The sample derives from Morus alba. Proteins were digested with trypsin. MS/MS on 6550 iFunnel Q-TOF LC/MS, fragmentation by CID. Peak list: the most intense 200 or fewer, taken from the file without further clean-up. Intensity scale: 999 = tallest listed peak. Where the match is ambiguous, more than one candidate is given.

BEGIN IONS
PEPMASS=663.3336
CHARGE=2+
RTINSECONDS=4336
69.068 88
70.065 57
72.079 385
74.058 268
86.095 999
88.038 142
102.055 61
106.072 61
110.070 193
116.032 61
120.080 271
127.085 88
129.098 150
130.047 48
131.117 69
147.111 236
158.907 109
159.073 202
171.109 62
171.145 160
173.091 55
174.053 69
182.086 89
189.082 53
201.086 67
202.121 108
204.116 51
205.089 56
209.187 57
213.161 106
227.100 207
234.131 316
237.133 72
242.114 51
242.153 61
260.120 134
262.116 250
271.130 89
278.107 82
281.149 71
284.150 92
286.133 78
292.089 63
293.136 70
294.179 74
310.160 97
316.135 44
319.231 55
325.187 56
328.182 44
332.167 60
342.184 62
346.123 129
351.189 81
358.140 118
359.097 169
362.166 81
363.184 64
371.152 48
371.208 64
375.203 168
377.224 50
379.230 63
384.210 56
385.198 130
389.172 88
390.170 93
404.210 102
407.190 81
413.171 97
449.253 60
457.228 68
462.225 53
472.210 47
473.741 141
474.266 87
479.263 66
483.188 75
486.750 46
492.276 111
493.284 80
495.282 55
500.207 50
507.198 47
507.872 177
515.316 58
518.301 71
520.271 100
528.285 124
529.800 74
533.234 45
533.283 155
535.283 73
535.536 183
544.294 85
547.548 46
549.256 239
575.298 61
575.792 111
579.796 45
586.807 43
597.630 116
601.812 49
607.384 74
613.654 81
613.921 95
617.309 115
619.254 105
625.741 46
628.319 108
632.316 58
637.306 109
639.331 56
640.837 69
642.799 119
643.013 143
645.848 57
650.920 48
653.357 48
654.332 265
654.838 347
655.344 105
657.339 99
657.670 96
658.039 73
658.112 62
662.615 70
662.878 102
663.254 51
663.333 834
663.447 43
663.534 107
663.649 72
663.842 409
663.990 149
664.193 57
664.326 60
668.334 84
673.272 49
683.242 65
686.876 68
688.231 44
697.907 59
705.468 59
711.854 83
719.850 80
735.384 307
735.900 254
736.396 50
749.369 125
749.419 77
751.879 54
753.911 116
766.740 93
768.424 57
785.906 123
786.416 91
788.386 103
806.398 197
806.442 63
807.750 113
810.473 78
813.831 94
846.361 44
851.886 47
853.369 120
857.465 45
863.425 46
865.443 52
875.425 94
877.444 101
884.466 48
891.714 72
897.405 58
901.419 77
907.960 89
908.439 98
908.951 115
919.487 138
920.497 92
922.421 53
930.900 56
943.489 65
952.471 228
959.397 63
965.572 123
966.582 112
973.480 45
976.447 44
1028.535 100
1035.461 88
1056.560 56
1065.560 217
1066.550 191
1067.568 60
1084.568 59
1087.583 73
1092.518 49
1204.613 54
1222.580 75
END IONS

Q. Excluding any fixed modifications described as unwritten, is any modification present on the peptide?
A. No, there is none to report.

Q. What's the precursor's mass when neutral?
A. Using (m/z − 1.00728) × 2, the mass is 1324.653 Da.

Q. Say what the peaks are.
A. y1 147.111, y3 363.184, y4 549.256, y6 749.369, y7 806.398, y8 919.487, y9 1066.550, b2 159.073, b3 260.120, b4 407.190, b5 520.271, b10 1092.518, y7-H2O 788.386, y10-H2O^2 575.298, y10-NH3^2 575.792, b3-H2O 242.114, b4-H2O 389.172, a1 74.058, a5 492.276, prec-H2O^2 654.332, prec-NH3^2 654.838, prec^2 663.333, L/I immonium 86.095, E immonium 102.055, F immonium 120.080, prec-NH3^2 iso1 655.344, y8 iso1 920.497

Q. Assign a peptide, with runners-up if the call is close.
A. TGTFLGSLWESK
Est. probability: 90%

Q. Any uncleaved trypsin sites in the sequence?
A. No site was missed.

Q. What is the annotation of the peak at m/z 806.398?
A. mz=806.398; ion=y7; description=the last 7 residues (GSLWESK), charge 1+

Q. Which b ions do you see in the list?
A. b2, b3, b4, b5 and b10.